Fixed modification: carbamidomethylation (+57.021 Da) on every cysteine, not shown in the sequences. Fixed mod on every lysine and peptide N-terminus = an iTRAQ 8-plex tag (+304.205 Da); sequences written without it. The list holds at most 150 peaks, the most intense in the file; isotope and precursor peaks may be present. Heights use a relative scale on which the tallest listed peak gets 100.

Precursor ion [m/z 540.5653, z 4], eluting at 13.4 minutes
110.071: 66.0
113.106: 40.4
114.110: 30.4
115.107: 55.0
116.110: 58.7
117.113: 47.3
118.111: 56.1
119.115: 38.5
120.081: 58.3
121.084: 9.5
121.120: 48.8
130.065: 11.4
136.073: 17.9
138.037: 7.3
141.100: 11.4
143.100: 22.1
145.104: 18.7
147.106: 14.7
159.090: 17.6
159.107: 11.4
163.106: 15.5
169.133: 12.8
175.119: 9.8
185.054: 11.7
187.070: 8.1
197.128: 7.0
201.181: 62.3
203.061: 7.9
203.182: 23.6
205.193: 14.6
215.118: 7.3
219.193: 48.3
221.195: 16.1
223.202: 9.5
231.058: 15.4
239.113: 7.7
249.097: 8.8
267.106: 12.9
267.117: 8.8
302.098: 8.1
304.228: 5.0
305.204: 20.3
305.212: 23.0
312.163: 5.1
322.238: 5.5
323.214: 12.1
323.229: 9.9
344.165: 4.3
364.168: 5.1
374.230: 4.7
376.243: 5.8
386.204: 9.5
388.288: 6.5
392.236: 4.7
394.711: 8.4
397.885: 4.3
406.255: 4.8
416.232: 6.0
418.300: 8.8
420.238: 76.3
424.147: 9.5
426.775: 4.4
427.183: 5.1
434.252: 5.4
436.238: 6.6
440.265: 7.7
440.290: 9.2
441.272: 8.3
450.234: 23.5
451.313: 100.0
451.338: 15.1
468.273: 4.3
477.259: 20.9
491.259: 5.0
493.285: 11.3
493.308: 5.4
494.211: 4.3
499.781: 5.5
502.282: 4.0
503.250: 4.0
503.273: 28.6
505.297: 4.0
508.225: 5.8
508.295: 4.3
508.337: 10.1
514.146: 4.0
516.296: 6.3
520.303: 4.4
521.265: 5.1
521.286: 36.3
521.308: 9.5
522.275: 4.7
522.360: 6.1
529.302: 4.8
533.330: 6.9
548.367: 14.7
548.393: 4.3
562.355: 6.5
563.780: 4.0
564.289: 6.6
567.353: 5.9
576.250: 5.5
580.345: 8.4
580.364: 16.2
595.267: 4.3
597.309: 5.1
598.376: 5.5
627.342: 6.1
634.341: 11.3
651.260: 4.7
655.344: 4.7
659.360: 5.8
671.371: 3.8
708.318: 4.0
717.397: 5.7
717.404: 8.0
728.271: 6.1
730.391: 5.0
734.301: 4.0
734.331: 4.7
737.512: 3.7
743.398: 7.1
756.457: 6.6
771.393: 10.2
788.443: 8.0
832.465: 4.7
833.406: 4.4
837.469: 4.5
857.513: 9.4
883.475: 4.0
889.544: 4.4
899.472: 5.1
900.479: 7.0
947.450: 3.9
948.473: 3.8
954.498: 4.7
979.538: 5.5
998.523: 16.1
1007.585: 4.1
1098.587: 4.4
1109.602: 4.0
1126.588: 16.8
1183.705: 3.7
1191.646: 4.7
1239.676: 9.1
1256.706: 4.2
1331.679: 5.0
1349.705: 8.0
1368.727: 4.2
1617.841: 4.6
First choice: SQNHQVQLQLVEK (0.99)
Modifications: only the fixed ones | Precursor error: +0.1 ppm | Explained intensity: 39% | Bonds covered: 10 of 12 | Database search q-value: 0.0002 | Precursor neutral mass: 2158.232 Da
Fragment matches:
* 451.31 = y1+
* 110.07 = imm. H
* 116.11 = reporter ion
* 118.11 = reporter ion
* 115.11 = reporter ion
* 121.12 = reporter ion
* 117.11 = reporter ion
* 113.11 = reporter ion
* 119.12 = reporter ion
* 114.11 = reporter ion
* 503.27 = b2-NH3+
* 450.23 = b5++
* 305.21 = intact tag
* 1126.59 = b7+
* 580.36 = y2+
* 998.52 = b6+
* 634.34 = b3+
* 771.39 = b4+
* 386.20 = b4++
* 1239.68 = b8+
* 1349.71 = b9-H2O+
* 562.36 = y2-H2O+
* 508.23 = int. QNHQ
* 899.47 = b5+
* 491.26 = b6-NH3++
* 392.24 = b1+
* 520.30 = b2+
* 1098.59 = a7+
* 502.28 = b2-H2O+

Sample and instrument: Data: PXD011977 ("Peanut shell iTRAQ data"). In terms of species, the sample is from Arachis hypogaea. Conditions of this sample: run type: fraction series; material: shell; extract: high-pH reversed-phase peptide fraction; itraq channels: mixed treatment conditions. Proteins were digested with trypsin. The mass spectrometer was TripleTOF 5600.